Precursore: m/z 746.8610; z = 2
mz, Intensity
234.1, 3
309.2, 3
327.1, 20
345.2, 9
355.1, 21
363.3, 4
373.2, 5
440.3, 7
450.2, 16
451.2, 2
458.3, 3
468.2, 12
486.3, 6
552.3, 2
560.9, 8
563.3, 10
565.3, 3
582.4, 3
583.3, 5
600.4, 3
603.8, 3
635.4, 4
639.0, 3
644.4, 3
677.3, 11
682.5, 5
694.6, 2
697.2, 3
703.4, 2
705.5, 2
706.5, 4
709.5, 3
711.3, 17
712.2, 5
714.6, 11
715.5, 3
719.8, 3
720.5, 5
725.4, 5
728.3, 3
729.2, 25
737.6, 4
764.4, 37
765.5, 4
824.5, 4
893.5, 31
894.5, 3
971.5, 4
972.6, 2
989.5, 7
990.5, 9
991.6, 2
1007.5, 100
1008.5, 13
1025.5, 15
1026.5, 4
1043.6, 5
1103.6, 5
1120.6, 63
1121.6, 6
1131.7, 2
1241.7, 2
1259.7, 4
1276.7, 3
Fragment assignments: 234.1: y2 +SK | 363.3: y3 +E | 450.2: y4 +S | 563.3: y5 +L | 677.3: y6 +N | 764.4: y7 +S | 893.5: y8 +E | 1007.5: y9 +N | 1120.6: y10 +I | 560.9: y10(2+) | 1276.7: y12 +GV | 639.0: y12(2+) | 682.5: y13(2+) +S | 373.2: b4 | 486.3: b5 +I | 600.4: b6 +N | 729.2: b7 +E | 1043.6: b10 +SNL | 989.5: y9-18 | 990.5: y9-17 | 1103.6: y10-17 | 355.1: b4-18 | 468.2: b5-18 | 582.4: b6-18 | 583.3: b6-17 | 711.3: b7-18 | 1025.5: b10-18 | 458.3: a5 | 345.2: a4 or y3-18 | 451.2: y4 M+1 | 712.2: b7-18 M+1 | 765.5: y7 M+1 | 894.5: y8 M+1 | 991.6: y9-17 M+1 | 1008.5: y9 M+1 | 1121.6: y10 M+1
Top hit: ESGVINESNLSESK, near certain
Modifications: none; Elemental formula: C60H101N17O27; Calculated monoisotopic mass: 1491.7053 Da; Matched intensity: 80%; Observed mass: 1491.707 Da

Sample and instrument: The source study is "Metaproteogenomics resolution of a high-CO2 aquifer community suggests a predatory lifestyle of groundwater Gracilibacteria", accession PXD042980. Filter protein extraction (SDS, sonication, TCA precipitation), SDS-PAGE with ten gel slices per lane, in-gel trypsin digestion; C18 nanoLC (82 min gradient) on LTQ Orbitrap Elite, CID top 20 DDA. Recorded for this sample: organism: groundwater microbial community; material: filtered groundwater biomass; setting: high-CO2 cold-water geyser groundwater; extract: SDS protein extract, in-gel tryptic digest. The peptides result from digestion with trypsin. Peptides were fragmented with CID and the spectra were recorded on LTQ Orbitrap Elite. Low-resolution MS/MS; allow 0.5 m/z on fragment masses.